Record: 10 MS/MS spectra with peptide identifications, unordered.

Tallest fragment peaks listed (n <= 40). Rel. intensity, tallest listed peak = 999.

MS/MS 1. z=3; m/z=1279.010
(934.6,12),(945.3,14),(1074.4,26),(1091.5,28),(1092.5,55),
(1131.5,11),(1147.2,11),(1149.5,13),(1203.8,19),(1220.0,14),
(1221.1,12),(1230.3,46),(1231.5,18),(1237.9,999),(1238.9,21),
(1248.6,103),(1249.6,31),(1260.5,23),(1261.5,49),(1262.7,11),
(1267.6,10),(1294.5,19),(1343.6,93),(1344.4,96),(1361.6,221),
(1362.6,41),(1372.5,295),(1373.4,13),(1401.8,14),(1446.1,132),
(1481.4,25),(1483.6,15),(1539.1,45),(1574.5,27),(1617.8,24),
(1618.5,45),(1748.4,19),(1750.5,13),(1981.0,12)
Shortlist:
  QVIFLSADAFGVLPPVSILNAEQTKYYFLSGFTAK, 0.90
Molecular formula: C183H276N40O50
Calculated monoisotopic mass: 3834.0284 Da
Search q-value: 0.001
Peak identities: 1237.9 (y22++) | 1372.5 (y25++) | 1361.6 (b13) | 1446.1 (y26++) | 1248.6 (b12) | 1343.6 (y24++ or b13-H2O) | 1092.5 (b10) | 1539.1 (y28++) | 1362.6 (b13 13C) | 1249.6 (b12 13C) | 1091.5 (y19++) | 1574.5 (y29++) | 1074.4 (b10-H2O) | 1481.4 (y27++) | 1617.8 (y30++) | 1981.0 (y17)

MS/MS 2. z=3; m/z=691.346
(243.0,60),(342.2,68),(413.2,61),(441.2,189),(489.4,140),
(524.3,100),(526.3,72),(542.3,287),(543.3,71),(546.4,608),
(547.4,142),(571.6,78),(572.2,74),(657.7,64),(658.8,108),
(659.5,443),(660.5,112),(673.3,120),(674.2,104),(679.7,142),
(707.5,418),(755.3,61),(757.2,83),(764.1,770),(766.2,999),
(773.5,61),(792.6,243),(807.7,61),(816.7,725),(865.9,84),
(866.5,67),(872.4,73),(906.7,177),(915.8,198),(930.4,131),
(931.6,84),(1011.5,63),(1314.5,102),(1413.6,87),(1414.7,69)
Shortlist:
  LEVVTPEENMGDVIGDLNK, 0.99
Molecular formula: C88H146N22O33S
Calculated monoisotopic mass: 2071.0143 Da
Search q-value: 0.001
Peak identities: 766.2 (y14++) | 764.1 (b14++) | 816.7 (y15++) | 546.4 (y5) | 659.5 (y6) | 707.5 (b13++) | 542.3 (b5) | 792.6 (b15++) | 915.8 (y17++) | 441.2 (b4) | 906.7 (b17++ or y17-H2O++) | 547.4 (y5 13C) | 489.4 (y4) | 930.4 (y9) | 660.5 (y6 13C) | 1314.5 (b12) | 524.3 (b5-H2O) | 1413.6 (b13) | 865.9 (y16++) | 931.6 (y9 13C) | 571.6 (b10++) | 543.3 (b5 13C) | 1414.7 (b13 13C) | 342.2 (b3) | 657.7 (b12++) | 1011.5 (b9) | 413.2 (a4)

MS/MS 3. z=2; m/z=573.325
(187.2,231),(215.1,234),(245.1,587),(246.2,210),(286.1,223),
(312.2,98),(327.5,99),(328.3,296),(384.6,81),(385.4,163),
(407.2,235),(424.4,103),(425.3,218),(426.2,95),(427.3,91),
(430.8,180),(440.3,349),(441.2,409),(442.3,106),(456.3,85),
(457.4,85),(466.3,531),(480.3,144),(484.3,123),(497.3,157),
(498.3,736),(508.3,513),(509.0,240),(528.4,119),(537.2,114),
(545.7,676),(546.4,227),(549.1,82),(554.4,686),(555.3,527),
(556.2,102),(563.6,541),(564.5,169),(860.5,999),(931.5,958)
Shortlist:
  TLAPTITVSDK, 0.90
Molecular formula: C50H88N12O18
Calculated monoisotopic mass: 1144.6340 Da
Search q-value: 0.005
Peak identities: 860.5 (y8) | 931.5 (y9) | 466.3 (y9++ or b5-H2O) | 215.1 (b2) | 187.2 (a2) | 286.1 (b3) | 430.8 (y8++) | 484.3 (b5) | 549.1 (y5)

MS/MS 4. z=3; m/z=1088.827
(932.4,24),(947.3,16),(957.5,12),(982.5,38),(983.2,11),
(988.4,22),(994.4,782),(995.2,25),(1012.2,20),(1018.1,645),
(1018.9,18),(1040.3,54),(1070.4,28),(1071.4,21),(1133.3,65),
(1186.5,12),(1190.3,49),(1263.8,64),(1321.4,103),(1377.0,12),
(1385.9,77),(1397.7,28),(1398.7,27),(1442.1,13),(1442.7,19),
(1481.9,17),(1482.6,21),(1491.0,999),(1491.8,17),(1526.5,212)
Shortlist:
  NVAPIEDFNWDAYENGEAVTSASHEELEK, 0.90
Molecular formula: C142H206N36O53
Calculated monoisotopic mass: 3263.4531 Da
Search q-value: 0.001
Peak identities: 1491.0 (y26++) | 994.4 (y26+++) | 1018.1 (y27+++) | 1526.5 (y27++) | 1321.4 (y23++) | 1385.9 (y24++) | 1133.3 (y20++) | 1263.8 (y22++) | 1040.3 (y19++) | 1190.3 (y21++)

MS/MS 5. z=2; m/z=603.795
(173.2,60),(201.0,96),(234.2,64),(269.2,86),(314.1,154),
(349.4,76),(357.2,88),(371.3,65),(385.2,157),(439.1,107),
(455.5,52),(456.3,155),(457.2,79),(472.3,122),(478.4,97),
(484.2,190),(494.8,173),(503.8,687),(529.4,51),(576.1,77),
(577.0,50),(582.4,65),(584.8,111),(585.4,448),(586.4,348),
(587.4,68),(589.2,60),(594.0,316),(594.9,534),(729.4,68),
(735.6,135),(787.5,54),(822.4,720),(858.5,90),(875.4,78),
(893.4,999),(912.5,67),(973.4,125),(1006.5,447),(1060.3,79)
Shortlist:
  SLIASQEEDSK, 0.99
Molecular formula: C49H83N13O22
Calculated monoisotopic mass: 1205.5776 Da
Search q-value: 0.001
Peak identities: 893.4 (y8) | 822.4 (y7) | 503.8 (y9++) | 594.9 (precursor-H2O++) | 1006.5 (y9) | 494.8 (y9-H2O++) | 385.2 (b4) | 314.1 (b3) | 735.6 (y6) | 973.4 (b9) | 472.3 (b5) | 478.4 (y4) | 201.0 (b2) | 858.5 (b8) | 357.2 (a4) | 1060.3 (b10) | 875.4 (y8-H2O) | 349.4 (y3) | 729.4 (b7) | 582.4 (b6-H2O) | 234.2 (y2) | 173.2 (a2) | 589.2 (y5-H2O)

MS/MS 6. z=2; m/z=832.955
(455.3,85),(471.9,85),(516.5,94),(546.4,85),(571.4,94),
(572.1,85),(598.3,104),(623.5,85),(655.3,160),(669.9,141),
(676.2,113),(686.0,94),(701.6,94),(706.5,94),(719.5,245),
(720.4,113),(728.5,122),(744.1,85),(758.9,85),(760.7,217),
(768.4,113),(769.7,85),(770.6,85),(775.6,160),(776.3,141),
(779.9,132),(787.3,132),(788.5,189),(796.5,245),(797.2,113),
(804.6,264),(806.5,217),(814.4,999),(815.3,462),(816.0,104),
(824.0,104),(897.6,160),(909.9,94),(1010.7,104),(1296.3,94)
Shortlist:
  AVGAAEGVIYIFDLAR, 0.90
Molecular formula: C77H121N19O22
Calculated monoisotopic mass: 1663.8934 Da
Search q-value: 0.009
Peak identities: 719.5 (y13++) | 655.3 (b8) | 897.6 (y7) | 768.4 (b9) | 824.0 (precursor-H2O++) | 1010.7 (y8)

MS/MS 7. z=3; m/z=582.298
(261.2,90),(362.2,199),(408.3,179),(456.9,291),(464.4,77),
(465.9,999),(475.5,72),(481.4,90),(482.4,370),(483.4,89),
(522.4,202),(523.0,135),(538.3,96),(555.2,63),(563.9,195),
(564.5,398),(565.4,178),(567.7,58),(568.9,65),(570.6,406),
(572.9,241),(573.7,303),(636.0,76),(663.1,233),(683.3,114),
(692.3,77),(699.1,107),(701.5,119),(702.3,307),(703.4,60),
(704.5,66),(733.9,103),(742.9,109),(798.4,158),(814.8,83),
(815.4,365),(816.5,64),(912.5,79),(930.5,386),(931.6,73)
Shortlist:
  MEVEVNLPEQTITNK, 0.99
Molecular formula: C74H125N19O27S
Calculated monoisotopic mass: 1743.8713 Da
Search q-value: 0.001
Peak identities: 465.9 (y8++) | 930.5 (y8) | 815.4 (b7) | 702.3 (b6) | 456.9 (b8++ or y8-H2O++) | 522.4 (y9++) | 362.2 (y3) | 408.3 (b7++ or y7-H2O++) | 798.4 (b7-NH3 or y14-H2O++) | 683.3 (b12-H2O++) | 742.9 (b13++ or y13++) | 733.9 (b13-H2O++ or y13-H2O++) | 261.2 (y2) | 912.5 (b8) | 692.3 (b12++) | 636.0 (b11++) | 931.6 (y8 13C) | 475.5 (y4) | 704.5 (y6) | 703.4 (b6 13C)

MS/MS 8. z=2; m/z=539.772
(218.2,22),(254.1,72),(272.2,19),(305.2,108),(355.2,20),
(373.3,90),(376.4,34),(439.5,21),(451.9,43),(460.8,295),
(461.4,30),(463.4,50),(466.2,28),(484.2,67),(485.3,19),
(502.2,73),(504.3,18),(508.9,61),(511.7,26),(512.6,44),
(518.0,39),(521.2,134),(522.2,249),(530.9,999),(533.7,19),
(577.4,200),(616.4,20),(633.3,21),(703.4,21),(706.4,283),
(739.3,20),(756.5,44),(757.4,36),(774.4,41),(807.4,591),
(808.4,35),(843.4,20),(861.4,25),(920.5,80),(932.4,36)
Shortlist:
  GTITENSASAK, 0.99
Molecular formula: C43H75N13O19
Calculated monoisotopic mass: 1077.5302 Da
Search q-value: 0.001
Peak identities: 530.9 (precursor-H2O++) | 807.4 (y8) | 460.8 (y9++) | 706.4 (y7) | 577.4 (y6) | 305.2 (y3) | 373.3 (b4) | 920.5 (y9) | 502.2 (b5) | 254.1 (b3-H2O) | 484.2 (b5-H2O) | 463.4 (y5) | 756.5 (b8-H2O) | 774.4 (b8) | 932.4 (b10) | 808.4 (y8 13C) | 861.4 (b9) | 218.2 (y2) | 703.4 (b7) | 843.4 (b9-H2O) | 616.4 (b6) | 355.2 (b4-H2O) | 272.2 (b3)

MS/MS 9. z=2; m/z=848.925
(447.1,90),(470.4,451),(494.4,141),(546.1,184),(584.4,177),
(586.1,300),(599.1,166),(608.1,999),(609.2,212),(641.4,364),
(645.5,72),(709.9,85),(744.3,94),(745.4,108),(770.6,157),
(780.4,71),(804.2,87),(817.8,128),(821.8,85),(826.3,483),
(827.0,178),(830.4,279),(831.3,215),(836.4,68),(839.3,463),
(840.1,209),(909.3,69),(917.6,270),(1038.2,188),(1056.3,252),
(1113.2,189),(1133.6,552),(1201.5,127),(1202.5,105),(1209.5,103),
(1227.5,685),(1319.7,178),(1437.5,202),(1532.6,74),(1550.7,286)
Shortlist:
  DYVSVSEFEGNPILK, 0.99
Molecular formula: C77H117N17O26
Calculated monoisotopic mass: 1695.8356 Da
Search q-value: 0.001
Peak identities: 608.1 (y11-H2O++) | 1227.5 (b11) | 1133.6 (y10) | 470.4 (y4) | 641.4 (y6) | 1550.7 (b14) | 917.6 (y8) | 1056.3 (b9) | 1437.5 (b13) | 546.1 (b5-H2O) | 1319.7 (y12) | 584.4 (y5) | 770.6 (y7) | 1209.5 (b11-H2O) | 447.1 (b4-H2O) | 709.9 (y13++) | 1532.6 (b14-H2O) | 780.4 (b7) | 909.3 (b8-H2O)

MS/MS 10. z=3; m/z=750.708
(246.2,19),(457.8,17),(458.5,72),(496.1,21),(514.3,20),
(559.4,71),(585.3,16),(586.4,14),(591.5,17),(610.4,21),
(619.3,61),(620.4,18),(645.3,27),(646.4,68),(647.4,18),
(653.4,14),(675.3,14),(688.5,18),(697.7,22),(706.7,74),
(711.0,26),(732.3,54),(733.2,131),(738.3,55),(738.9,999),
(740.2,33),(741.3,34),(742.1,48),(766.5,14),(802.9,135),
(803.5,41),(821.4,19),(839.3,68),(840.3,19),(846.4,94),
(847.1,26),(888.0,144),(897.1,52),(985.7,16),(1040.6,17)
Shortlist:
  VDSYGSMVPISNVAALSTPDAR, 0.90
Molecular formula: C96H156N26O34S
Calculated monoisotopic mass: 2249.0998 Da
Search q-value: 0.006
Peak identities: 888.0 (b18-H2O++) | 802.9 (b16++) | 846.4 (b17++) | 706.7 (y14++) | 458.5 (y4) | 559.4 (y5) | 646.4 (y6) | 839.3 (b8) | 897.1 (b18++) | 740.2 (b7) | 711.0 (b14++) | 840.3 (b8 13C) | 647.4 (y6 13C)

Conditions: The sample was sourced from Bacteroides thetaiotaomicron. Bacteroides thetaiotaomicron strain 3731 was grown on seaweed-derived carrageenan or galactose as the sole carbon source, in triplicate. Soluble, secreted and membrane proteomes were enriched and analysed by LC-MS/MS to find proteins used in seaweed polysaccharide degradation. Digestion protease: trypsin. Instrument for these spectra: LTQ Orbitrap Classic. MS2 resolution: low (0.5 m/z tolerance).